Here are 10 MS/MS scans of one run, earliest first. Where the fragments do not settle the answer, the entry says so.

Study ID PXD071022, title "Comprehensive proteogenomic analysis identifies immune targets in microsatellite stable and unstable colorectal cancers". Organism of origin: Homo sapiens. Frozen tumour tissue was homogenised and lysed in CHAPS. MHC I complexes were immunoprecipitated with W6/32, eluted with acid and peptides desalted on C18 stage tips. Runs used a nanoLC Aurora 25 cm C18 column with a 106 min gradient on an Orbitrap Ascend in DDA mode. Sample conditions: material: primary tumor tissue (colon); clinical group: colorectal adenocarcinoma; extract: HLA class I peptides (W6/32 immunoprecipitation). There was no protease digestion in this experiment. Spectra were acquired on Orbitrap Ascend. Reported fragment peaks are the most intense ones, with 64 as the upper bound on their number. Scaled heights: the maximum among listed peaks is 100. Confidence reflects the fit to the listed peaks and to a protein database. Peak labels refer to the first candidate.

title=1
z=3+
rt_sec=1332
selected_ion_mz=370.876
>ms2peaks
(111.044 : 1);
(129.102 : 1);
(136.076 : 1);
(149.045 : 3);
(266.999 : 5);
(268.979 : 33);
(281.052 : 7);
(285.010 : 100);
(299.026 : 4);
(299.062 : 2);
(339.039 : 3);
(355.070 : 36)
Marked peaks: -
Sequence: unidentified

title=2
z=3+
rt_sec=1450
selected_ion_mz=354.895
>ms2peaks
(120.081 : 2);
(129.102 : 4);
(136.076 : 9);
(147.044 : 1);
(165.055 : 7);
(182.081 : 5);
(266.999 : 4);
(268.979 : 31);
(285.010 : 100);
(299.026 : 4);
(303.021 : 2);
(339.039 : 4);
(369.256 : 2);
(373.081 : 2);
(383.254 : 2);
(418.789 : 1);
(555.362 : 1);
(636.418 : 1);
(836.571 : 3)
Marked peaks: 182.081 y1 +Y | 129.102 b2^2 +KK | 555.362 b5 +LAN | 383.254 b7-NH3^2 | 136.076 Y immonium
Sequence: KKLANKVVY
P(correct): 0.90
PTMs: none
Protein's organism: Homo sapiens
Residues the ladder does not order: L3-N5, K6-V8

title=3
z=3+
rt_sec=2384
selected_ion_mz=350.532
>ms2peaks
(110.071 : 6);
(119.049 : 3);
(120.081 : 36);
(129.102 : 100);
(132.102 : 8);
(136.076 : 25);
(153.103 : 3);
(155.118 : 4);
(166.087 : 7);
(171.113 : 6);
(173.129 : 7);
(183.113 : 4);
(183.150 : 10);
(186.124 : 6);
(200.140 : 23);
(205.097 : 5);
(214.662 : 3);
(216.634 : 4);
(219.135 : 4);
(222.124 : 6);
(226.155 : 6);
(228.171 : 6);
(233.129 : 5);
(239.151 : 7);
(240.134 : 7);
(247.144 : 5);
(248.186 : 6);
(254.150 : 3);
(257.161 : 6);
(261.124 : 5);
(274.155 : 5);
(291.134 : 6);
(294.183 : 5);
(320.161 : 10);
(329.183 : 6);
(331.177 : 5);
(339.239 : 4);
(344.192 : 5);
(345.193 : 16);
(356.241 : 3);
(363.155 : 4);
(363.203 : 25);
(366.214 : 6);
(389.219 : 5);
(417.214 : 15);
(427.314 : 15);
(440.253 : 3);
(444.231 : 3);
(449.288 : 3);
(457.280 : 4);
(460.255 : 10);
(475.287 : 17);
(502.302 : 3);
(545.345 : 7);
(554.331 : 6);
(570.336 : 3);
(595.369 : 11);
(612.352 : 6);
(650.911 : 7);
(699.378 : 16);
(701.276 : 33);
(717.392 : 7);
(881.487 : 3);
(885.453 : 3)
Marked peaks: -
Sequence: no reliable match

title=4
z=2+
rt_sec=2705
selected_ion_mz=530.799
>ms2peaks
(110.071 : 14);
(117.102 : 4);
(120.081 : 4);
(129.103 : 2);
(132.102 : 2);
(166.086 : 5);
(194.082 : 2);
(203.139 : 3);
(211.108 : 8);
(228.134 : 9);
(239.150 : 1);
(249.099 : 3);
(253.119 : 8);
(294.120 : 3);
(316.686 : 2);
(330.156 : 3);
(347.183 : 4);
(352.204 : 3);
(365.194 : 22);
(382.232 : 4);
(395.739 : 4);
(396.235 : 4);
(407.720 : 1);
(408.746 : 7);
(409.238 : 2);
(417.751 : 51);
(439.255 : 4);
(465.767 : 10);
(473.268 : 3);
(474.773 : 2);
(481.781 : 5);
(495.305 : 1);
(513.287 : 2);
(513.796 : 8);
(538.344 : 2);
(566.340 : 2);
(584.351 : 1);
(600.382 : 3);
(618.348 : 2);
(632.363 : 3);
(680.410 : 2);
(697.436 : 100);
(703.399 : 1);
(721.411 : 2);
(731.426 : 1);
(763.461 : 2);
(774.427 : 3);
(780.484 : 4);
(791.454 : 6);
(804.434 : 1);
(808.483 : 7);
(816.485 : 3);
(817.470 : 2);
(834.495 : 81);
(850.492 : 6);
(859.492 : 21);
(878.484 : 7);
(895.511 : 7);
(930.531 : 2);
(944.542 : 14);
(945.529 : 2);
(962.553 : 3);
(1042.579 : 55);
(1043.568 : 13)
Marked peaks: 166.086 y1 +F | 253.119 y2 +S | 804.434 y7 | 808.483 b7 | 895.511 b8 +S | 239.150 b2-H2O | 396.235 b3-NH3 | 791.454 b7-NH3 | 395.739 b7-H2O^2 | 878.484 b8-NH3 | 439.255 b8-H2O^2 | 780.484 a7 | 120.081 F immonium
Sequence: QKRPQGLSF
P(correct): 0.65
Probably co-isolated: VQHPRLQAL (2+), giving 132.102 y1 | 203.139 y2 | 228.134 b2 | 365.194 b3 | 600.382 y5 | 618.348 b5 | 697.436 y6 | 834.495 y7 | 859.492 b7 | 930.531 b8 | 962.553 y8

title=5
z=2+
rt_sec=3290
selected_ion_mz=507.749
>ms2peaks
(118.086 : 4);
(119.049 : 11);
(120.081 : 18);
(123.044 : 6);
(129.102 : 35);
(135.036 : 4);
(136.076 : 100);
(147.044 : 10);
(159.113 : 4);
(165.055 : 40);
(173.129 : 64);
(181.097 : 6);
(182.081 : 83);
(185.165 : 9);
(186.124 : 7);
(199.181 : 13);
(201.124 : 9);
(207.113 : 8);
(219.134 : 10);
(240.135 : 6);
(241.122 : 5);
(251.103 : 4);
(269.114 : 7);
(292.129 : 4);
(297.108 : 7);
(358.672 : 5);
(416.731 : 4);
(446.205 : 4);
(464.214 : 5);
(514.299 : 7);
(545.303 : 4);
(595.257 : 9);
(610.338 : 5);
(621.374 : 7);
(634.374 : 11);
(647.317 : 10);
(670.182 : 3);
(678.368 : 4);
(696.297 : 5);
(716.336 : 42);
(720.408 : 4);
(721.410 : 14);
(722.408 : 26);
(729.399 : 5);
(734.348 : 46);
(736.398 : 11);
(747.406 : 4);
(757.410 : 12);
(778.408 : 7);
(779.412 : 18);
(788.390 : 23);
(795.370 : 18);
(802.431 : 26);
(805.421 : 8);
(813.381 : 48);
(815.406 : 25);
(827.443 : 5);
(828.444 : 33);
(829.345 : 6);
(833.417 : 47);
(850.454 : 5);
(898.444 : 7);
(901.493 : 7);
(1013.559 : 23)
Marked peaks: 182.081 y1 +Y | 647.317 b6 | 734.348 b7 +S | 833.417 b8 +V | 240.135 b2-NH3 | 716.336 b7-H2O | 358.672 b7-H2O^2 | 815.406 b8-H2O | 805.421 a8 | 292.129 internal GFS | 120.081 F immonium | 136.076 Y immonium
Sequence: KQGEGFSVY
P(correct): 0.80

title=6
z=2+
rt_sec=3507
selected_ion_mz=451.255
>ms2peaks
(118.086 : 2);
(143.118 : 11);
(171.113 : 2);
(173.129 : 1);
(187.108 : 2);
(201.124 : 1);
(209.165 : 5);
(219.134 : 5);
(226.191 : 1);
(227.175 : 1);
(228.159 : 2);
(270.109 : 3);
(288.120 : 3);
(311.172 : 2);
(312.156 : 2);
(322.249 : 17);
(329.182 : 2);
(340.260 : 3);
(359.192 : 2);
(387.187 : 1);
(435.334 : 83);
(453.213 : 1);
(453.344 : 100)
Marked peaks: -
Sequence: no confident match

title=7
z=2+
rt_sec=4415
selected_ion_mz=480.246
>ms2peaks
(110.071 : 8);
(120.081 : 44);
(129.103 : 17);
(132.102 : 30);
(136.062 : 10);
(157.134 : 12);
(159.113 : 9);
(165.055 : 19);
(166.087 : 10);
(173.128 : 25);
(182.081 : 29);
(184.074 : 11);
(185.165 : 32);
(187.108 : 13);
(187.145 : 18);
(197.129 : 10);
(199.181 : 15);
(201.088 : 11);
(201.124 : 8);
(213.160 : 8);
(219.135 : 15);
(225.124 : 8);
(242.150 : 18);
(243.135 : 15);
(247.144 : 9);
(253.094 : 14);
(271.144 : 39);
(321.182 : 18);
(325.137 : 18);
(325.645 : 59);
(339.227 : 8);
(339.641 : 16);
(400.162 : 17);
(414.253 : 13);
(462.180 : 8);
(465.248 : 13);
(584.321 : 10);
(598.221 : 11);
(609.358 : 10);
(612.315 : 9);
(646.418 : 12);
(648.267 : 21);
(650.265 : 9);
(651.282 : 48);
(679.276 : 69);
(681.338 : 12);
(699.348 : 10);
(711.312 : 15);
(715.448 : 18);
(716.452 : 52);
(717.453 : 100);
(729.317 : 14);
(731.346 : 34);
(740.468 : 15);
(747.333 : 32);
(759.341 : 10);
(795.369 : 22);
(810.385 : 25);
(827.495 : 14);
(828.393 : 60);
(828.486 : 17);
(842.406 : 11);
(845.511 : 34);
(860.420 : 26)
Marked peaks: 132.102 y1 +L | 747.333 y6 | 860.420 y7 +L | 213.160 b2 +VL | 465.248 b4 +DH | 612.315 b5 +F | 699.348 b6 +S | 828.393 b7 +E | 243.135 y2-H2O | 729.317 y6-H2O | 842.406 y7-H2O | 681.338 b6-H2O | 810.385 b7-H2O | 185.165 a2 | 584.321 a5 | 400.162 internal DHF | 110.071 H immonium | 120.081 F immonium
Sequence: VLDHFSEL
P(correct): 0.95
PTMs: none
Protein's organism: Homo sapiens
Residues the ladder does not order: D3-H4

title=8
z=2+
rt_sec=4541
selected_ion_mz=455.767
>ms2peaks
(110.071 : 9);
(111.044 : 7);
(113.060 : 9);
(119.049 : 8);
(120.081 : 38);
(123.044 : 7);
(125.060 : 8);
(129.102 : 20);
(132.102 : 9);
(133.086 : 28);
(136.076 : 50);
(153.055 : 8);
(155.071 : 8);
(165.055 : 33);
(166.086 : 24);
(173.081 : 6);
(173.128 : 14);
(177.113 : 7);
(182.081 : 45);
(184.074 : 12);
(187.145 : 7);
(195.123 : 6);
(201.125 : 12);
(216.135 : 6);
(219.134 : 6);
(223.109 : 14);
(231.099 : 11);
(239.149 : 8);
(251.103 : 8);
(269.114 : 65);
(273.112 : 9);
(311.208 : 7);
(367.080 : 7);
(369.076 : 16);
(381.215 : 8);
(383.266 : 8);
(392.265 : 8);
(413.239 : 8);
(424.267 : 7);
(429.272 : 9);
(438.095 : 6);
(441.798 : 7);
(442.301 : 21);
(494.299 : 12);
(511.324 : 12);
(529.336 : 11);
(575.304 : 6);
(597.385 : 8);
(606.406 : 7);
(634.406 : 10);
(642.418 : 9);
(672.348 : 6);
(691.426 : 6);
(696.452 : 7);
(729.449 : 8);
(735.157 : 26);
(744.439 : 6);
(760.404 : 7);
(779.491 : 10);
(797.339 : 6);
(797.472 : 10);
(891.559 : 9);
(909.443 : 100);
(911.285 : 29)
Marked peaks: 182.081 y1 +Y | 269.114 y2 +S | 216.135 b2 +SK | 442.301 b4 +LL | 529.336 b5 +S | 642.418 b6 +I | 729.449 b7 +S | 251.103 y2-H2O | 311.208 b3-H2O | 511.324 b5-H2O | 136.076 Y immonium
Sequence: SKLLSISY
P(correct): 0.90
PTMs: none
Protein's organism: Homo sapiens
Residues the ladder does not order: S1-K2

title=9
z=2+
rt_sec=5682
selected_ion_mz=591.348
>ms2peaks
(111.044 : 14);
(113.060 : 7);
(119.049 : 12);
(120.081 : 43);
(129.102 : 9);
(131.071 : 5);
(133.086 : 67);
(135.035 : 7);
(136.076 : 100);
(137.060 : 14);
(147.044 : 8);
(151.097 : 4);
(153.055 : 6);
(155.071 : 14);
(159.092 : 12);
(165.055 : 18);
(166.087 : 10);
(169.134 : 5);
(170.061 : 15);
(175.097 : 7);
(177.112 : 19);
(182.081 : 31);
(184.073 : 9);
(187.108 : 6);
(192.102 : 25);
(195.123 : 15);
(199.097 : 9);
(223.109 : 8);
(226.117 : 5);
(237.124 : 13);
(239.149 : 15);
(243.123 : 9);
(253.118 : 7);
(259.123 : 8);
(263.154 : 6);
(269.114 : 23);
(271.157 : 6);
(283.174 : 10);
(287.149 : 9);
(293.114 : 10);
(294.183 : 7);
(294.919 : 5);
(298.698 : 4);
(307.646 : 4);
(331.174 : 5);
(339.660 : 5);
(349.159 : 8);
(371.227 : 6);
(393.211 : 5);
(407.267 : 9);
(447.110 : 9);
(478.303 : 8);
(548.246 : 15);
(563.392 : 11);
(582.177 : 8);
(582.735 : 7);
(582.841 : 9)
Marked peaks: -
Sequence: unassigned

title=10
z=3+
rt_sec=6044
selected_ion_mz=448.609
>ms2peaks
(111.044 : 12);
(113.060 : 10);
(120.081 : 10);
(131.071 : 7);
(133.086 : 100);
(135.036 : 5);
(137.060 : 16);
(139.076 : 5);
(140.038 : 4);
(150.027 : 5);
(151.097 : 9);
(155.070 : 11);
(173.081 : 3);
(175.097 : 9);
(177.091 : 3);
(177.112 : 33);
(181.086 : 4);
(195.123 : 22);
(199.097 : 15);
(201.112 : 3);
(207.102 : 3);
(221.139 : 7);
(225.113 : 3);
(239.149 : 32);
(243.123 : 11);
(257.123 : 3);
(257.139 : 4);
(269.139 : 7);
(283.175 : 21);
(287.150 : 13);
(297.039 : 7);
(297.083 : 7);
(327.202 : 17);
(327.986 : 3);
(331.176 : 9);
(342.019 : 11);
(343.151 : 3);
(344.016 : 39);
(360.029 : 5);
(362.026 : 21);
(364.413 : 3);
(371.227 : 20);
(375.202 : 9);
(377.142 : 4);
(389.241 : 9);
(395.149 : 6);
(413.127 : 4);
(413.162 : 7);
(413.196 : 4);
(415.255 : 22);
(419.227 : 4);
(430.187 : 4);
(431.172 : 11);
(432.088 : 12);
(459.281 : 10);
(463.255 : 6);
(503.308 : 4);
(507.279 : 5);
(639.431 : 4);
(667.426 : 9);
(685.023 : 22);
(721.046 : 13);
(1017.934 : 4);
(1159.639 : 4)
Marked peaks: -
Sequence: no peptide assigned